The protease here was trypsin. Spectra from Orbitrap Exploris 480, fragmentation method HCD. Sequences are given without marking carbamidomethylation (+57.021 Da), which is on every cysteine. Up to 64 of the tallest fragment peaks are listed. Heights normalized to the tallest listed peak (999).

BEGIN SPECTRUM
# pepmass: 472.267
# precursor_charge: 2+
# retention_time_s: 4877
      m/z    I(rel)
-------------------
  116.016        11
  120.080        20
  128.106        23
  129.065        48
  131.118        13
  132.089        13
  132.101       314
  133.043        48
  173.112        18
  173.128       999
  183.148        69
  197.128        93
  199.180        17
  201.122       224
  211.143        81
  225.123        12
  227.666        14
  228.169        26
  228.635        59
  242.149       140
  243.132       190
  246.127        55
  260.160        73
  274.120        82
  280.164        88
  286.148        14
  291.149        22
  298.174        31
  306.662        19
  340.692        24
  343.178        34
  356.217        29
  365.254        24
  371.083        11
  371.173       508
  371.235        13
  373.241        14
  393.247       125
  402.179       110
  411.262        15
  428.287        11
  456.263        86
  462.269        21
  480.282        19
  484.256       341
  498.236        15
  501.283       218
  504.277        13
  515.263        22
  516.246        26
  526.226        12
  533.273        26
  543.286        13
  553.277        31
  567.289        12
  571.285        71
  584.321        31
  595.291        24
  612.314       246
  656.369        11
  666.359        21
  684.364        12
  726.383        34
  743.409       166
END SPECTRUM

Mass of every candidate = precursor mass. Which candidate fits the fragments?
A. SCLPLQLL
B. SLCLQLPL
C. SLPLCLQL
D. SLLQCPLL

Chosen: C (SLPLCLQL). Totals of matched b and y ions: 3 for A, 3 for B, 10 for C and 3 for D.

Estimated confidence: 0.99
Annotation: {"y1": 132.101, "imm C(cam)": 133.043, "a2": 173.128, "internal-LP-CO": 183.148, "b2": 201.122, "internal-LP": 211.143, "y2-H2O": 242.149, "y2-NH3": 243.132, "internal-LC-CO": 246.127, "y2": 260.160, "internal-LC": 274.120, "b3-H2O": 280.164, "b3": 298.174, "y3-NH3": 356.217, "internal-PLC": 371.173, "y3": 373.241, "b4-H2O": 393.247, "internal-CLQ": 402.179, "b4": 411.262, "internal-LPLC": 484.256, "y4-H2O": 515.263, "y4-NH3": 516.246, "y4": 533.273, "b5-H2O": 553.277, "b5": 571.285, "internal-PLCLQ": 612.314, "b6-H2O": 666.359, "b6": 684.364, "y6-NH3": 726.383, "y6": 743.409}